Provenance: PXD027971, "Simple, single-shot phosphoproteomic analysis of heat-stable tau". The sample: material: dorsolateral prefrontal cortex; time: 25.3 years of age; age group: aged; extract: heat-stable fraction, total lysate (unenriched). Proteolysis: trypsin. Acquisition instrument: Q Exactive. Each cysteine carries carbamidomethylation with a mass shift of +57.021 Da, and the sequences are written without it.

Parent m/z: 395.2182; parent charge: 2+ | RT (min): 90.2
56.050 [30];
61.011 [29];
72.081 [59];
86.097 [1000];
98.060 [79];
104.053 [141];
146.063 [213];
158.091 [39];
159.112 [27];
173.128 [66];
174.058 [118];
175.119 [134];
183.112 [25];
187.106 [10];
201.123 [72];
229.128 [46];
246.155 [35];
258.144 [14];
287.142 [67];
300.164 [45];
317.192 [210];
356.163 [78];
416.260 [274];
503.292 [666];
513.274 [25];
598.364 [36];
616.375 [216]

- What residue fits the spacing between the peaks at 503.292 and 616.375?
  The distance between the peaks is 113.083, which fits the residue mass of leucine or isoleucine (L/I), 113.084.

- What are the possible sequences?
  [Acetyl]-MLSVAAR
Probability correct: 99%

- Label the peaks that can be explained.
  72.081: Imm-V, 86.097: Imm-L/I, 104.053: Imm-M, 146.063: a1, 158.091: y1-NH3, 159.112: internal-SV-CO, 173.128: internal-LS-CO, 174.058: b1, 175.119: y1, 183.112: internal-LS-H2O, 187.106: internal-SV, 201.123: internal-LS, 229.128: y2-NH3, 246.155: y2, 258.144: internal-SVA, 287.142: b2, 300.164: y3-NH3, 317.192: y3, 356.163: b3-H2O, 416.260: y4, 503.292: y5, 598.364: y6-H2O, 616.375: y6

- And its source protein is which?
  Cytochrome b-c1 complex subunit Rieske, mitochondrial (Uqcrfs1, P20788, Rattus norvegicus), residues 1 to 7 (shared; other genes: 2).

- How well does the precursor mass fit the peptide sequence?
  From the calculated m/z, 395.2180, an error of +0.5 ppm follows.

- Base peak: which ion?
  That peak, m/z 86.097, is Imm-L/I: the immonium ion of leucine or isoleucine.

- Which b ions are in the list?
  b1 and b2.